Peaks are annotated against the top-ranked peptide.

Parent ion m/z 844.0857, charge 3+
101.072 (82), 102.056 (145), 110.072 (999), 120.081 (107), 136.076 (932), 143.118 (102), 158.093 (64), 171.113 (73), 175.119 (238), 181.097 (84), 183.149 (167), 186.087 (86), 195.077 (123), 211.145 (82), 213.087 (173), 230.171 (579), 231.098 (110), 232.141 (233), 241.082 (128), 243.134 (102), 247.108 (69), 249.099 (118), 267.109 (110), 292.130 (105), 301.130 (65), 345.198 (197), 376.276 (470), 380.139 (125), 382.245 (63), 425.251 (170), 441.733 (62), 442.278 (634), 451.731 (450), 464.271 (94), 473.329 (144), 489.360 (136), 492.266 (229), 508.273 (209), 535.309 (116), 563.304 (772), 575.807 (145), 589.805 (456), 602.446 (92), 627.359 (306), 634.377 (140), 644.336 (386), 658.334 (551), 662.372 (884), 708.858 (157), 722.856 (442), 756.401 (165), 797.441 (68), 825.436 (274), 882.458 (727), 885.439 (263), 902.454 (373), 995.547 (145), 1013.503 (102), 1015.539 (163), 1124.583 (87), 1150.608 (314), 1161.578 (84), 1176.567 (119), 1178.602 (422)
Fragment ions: {"175.12": "y1", "232.14": "y2", "442.28": "y4", "627.36": "y6", "756.40": "y7", "885.44": "y8", "1013.50": "y9", "1176.57": "y10", "345.20": "b1", "492.27": "b2", "563.30": "b3", "662.37": "b4", "825.44": "b5", "882.46": "b6", "995.55": "b7", "1124.58": "b8", "158.09": "y1-NH3", "425.25": "y4-NH3", "464.27": "a2", "535.31": "a3", "634.38": "a4", "797.44": "a5", "143.12": "int(AV-CO)", "171.11": "int(AV)", "183.15": "int(PL-CO)", "186.09": "int(GQ)", "211.15": "int(PL)", "213.09": "int(ET-H2O)", "231.10": "int(ET)", "243.13": "int(LE)", "292.13": "int(YQ)", "101.07": "imm Q", "102.06": "imm E", "120.08": "imm F", "136.08": "imm Y", "230.17": "intact tag"}
Candidate peptides:
  [+229.1629]-DFAVYGLETEYQEEGQPLGR	99%
Error: +5.0 ppm; Share of listed intensity explained: 56%; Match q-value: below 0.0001; Protein: SUN domain-containing protein 1 (Sun1, Q9D666); Protein positions: 841-860; Taxon: Mus musculus; Order taken from the database: T9-E10, G15-Q16, P17-L18

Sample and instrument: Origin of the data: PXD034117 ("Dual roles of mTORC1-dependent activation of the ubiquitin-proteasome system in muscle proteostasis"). The sample material stems from Mus musculus. Protein cleavage by trypsin. Instrument = Q Exactive HF.